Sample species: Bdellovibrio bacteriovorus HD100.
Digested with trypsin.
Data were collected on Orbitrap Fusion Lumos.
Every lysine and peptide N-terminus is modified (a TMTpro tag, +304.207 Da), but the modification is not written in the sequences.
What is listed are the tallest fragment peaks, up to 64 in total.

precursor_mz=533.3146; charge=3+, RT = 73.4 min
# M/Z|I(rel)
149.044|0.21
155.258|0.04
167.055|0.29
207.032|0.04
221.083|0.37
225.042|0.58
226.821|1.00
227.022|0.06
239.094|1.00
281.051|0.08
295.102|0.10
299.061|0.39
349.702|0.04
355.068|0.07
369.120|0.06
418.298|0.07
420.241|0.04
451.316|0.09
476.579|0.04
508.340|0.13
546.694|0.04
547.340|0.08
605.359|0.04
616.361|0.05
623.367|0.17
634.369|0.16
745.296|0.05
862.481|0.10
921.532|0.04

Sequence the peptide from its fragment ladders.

The precursor's neutral mass is 1596.922 Da, given m/z 533.3146 and charge 3+.

Take water plus a proton (19.018) as the start and read the y series from the C-terminus:
y1 451.316: +432.298 = K(+304.21)
y2 508.340: +57.024 = G
y3 623.367: +115.027 = D
From the end of the y ladder to the whole peptide (MH+): 974.56 = an unassigned stretch

b series, read from the N-terminus, starting from a proton (1.007):
b1 418.298: +417.291 = L/I with the terminal +304.21
b2 547.340: +129.042 = E
b3 634.369: +87.029 = S
b5 862.481: +228.112 = possibly D + L/I, or E + V, or M + P (order not shown)

Given the precursor mass, the b ion at 862.481 and the y ion at 623.367 break bonds that are 113.09 apart: L/I

Together the steps give LES[gap 228.112]LDGK, with each open stretch written as its mass. Each L may be isoleucine.

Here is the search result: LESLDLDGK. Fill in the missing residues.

LD accounts for the 228.112 gap (calc. 228.111).
Peptide mass: 1596.922 Da (calculated).

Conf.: 99%
Fragment matches: 451.316 y1; 508.340 y2; 623.367 y3; 418.298 b1; 547.340 b2; 634.369 b3; 862.481 b5; 605.359 y3-H2O; 616.361 b3-H2O